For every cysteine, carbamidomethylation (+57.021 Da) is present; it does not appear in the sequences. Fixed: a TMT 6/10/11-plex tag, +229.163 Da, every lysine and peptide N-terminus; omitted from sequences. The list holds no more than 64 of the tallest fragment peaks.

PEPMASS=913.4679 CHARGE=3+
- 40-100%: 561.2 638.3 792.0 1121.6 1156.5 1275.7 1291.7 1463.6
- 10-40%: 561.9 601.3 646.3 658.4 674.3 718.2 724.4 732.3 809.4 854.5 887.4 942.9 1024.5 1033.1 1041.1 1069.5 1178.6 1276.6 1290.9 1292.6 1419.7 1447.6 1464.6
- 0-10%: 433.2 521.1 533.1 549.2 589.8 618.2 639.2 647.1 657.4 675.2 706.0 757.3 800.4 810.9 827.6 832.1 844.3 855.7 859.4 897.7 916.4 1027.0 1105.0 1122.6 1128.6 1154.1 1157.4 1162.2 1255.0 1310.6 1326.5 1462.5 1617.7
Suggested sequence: GENGSP[Oxidation]GAP[Oxidation]GAPGHP[Oxidation]GPP[Oxidation]GPVGPAGK - 50% / GENGSP[Oxidation]GAP[Oxidation]GAP[Oxidation]GHPGPP[Oxidation]GPVGPAGK - 20%
These differ only in where the modification sits.
Peak annotations under the best match: [(561.2, "y10 2+"), (792.0, "y15 2+"), (1156.5, "b11"), (1291.7, "y12"), (1121.6, "y10"), (658.4, "y5"), (1447.6, "b14"), (646.3, "a5 or y12 2+"), (1033.1, "y21 2+"), (674.3, "b5"), (601.3, "y4"), (854.5, "y7"), (809.4, "b16 2+"), (1024.5, "y9"), (1292.6, "y12 M+1"), (887.4, "a8"), (724.4, "b14 2+"), (1419.7, "a14"), (942.9, "b19 2+"), (1178.6, "y11"), (718.2, "y22 3+"), (1041.1, "b21 2+"), (1069.5, "b22 2+"), (844.3, "b7"), (1157.4, "b11 M+1"), (589.8, "y11 2+"), (1128.6, "a11"), (800.4, "b16-H2O 2+"), (1162.2, "y24 2+"), (827.6, "y16 2+"), (433.2, "y2"), (1310.6, "b13"), (757.3, "y6"), (1617.7, "b16"), (1105.0, "y23 2+"), (675.2, "b5 M+1"), (1122.6, "y10 M+1")]

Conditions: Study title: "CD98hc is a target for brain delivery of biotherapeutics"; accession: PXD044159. The sample was obtained from Homo sapiens. Cleaved with trypsin. Spectra were recorded on Orbitrap Fusion using CID fragmentation. Expect fragment mass errors of up to 0.5 m/z.